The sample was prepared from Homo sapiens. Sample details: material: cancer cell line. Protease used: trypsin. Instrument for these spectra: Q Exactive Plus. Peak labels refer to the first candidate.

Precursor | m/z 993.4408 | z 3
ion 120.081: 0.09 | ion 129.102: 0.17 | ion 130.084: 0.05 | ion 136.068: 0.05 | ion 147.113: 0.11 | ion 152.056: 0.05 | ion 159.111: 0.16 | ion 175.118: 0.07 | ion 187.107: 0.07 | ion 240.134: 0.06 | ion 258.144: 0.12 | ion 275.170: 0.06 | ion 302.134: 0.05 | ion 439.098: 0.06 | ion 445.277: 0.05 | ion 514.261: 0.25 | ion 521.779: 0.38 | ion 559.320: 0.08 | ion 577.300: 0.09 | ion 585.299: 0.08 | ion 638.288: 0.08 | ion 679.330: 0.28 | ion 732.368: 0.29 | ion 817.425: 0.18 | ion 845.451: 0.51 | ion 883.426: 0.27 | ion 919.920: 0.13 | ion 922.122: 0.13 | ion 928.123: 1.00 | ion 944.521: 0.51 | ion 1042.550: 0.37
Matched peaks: 147.113 [y(1)] | 275.170 [y(2)] | 445.277 [y(4)] | 559.320 [y(5)] | 1042.550 [y(9)] | 521.779 [y(9) 2+] | 679.330 [y(12) 2+] | 514.261 [b(4)] | 585.299 [b(5)] | 732.368 [b(6)] | 845.451 [b(7)] | 944.521 [b(8)] | 129.102 [y(1)-H2O] | 130.084 [y(1)-NH3] | 258.144 [y(2)-NH3] | 577.300 [y(10)-H2O 2+] | 120.081 [F immonium]
Top hit: RLEDAFIVIS[Phospho]DS[Phospho]DGEEPKEENGLQK
Confidence in the match: 0.90
Mods: phosphorylation on S10 and phosphorylation on S12
Calculated monoisotopic mass: 2977.2995 Da
Error: +0.4 ppm
Bonds covered: 11 of 24
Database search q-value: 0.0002
Protein: BRCA1-A complex subunit RAP80 (UIMC1, Q96RL1)
Position in protein: 35-59
Stretches of unproven order: R1-D4, I9-D13, G14-E16, P17-E20, G22-L23